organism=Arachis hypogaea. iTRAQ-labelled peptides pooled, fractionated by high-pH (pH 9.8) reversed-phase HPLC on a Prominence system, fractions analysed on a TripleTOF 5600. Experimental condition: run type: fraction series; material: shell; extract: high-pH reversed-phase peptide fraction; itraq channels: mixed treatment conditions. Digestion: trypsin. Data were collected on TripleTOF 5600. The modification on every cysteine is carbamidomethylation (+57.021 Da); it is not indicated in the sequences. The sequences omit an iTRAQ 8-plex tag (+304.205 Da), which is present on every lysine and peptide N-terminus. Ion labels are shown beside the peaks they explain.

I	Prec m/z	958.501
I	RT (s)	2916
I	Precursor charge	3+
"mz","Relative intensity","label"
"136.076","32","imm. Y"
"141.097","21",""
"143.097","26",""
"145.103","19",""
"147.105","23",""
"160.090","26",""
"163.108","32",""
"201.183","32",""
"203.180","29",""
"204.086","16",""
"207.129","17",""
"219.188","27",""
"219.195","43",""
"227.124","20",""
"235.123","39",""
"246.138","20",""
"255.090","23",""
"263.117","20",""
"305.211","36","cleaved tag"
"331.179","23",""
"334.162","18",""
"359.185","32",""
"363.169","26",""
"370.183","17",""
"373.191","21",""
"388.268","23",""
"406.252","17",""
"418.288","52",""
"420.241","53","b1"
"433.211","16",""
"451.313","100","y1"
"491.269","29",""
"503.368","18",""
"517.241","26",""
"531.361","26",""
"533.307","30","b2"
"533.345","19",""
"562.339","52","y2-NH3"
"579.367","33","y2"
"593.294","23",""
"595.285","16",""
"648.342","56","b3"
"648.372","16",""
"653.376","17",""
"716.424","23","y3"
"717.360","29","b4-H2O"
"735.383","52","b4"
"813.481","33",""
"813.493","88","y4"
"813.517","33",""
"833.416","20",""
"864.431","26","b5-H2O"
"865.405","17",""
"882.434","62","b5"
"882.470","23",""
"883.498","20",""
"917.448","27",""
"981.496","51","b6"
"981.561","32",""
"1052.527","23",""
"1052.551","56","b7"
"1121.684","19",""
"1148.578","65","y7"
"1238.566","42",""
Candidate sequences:
1. DIDSFVAADFNLIGYDPHQK - 99%
Monoisotopic mass: 2872.4857 Da; Explained intensity: 42%; Observed mass: 2872.481 Da; Order taken from the database: A8-I13, G14-D16